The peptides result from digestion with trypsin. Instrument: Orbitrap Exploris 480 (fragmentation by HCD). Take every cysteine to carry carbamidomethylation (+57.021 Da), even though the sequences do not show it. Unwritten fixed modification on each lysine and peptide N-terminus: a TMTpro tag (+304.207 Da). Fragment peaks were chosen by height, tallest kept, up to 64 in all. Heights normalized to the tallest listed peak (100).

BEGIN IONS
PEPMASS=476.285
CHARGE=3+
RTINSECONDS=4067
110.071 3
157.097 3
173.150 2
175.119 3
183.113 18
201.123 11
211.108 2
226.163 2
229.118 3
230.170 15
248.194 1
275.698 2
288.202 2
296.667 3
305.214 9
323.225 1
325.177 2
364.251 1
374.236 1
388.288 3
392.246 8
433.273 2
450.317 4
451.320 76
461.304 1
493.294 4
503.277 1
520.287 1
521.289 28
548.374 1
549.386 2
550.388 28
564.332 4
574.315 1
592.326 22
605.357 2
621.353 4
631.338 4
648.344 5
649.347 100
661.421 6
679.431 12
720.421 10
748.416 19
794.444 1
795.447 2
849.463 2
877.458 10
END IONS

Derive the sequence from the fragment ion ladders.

The precursor at m/z 476.285, charge 3+, has a neutral mass of 1425.833 Da.

Stepping through the y ions from the C-terminus, beginning from water plus a proton (19.018):
y1 451.320: +432.302 = K(+304.21)
y2 550.388: +99.068 = V
y3 679.431: +129.043 = E
The gap from the last y ion to the whole peptide (MH+) is 747.41, which corresponds to residues left unassigned

For the b series, read from the N-terminus and start from a proton (1.007):
b1 392.246: +391.239 = S with the terminal +304.21
b2 521.289: +129.043 = E
b3 592.326: +71.037 = A
b4 649.347: +57.021 = G
b5 748.416: +99.069 = V
b6 877.458: +129.042 = E
How far from the last b ion to MH+ minus water? 531.37 = a gap, perhaps K(+304.21) + V

Matched peptide: SEAGVEVK. Calculated mass: 1425.832 Da.

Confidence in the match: 0.99
Labelled peaks: {"451.320": "y1", "226.163": "y1^2", "550.388": "y2", "275.698": "y2^2", "679.431": "y3", "392.246": "b1", "521.289": "b2", "592.326": "b3", "649.347": "b4", "748.416": "b5", "877.458": "b6", "661.421": "y3-H2O", "503.277": "b2-H2O", "574.315": "b3-H2O", "631.338": "b4-H2O", "364.251": "a1", "493.294": "a2", "564.332": "a3", "621.353": "a4", "720.421": "a5", "849.463": "a6", "157.097": "GV internal", "201.123": "VE-CO internal", "211.108": "VE-H2O internal", "229.118": "VE internal", "305.214": "intact tag"}